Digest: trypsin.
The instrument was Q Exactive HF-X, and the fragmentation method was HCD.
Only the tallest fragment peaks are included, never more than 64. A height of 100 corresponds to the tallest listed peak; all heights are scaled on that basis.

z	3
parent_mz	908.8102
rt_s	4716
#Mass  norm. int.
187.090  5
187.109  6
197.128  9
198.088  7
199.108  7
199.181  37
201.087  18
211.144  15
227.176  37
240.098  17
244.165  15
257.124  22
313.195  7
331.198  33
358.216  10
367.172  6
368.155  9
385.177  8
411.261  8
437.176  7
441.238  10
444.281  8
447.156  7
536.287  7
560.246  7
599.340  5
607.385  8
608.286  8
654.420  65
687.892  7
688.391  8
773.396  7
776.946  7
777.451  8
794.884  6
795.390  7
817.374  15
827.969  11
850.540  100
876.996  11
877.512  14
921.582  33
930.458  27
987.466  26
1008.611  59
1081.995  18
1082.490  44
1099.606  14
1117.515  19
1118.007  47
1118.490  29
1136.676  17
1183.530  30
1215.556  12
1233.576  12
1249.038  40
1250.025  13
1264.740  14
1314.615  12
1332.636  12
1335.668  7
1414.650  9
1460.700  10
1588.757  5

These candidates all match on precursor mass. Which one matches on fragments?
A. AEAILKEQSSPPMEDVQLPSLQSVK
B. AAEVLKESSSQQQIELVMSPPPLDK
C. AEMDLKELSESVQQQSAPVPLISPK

Answer: C
The b and y ion matches total 2 for A, 0 for B and 19 for C.

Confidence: confident
Peaks accounted for: 187.109 (int(SV)), 197.128 (int(PV)), 199.181 (int(LI-28)), 201.087 (b2), 211.144 (int(PL)), 227.176 (int(LI)), 244.165 (y2), 257.124 (int(QQ)), 331.198 (y3), 411.261 (int(PLIS)), 444.281 (y4), 447.156 (b4), 560.246 (b5), 607.385 (int(PVPLIS)), 608.286 (b11-18^2+), 654.420 (y6), 687.892 (y13-18^2+), 688.391 (y13-17^2+), 794.884 (b14^2+), 795.390 (b14^2+ M+1), 817.374 (b7), 850.540 (y8), 921.582 (y9), 930.458 (b8), 1008.611 (y10), 1136.676 (y11), 1215.556 (b11-18), 1233.576 (b11), 1264.740 (y12), 1314.615 (b12-18), 1332.636 (b12), 1460.700 (b13), 1588.757 (b14)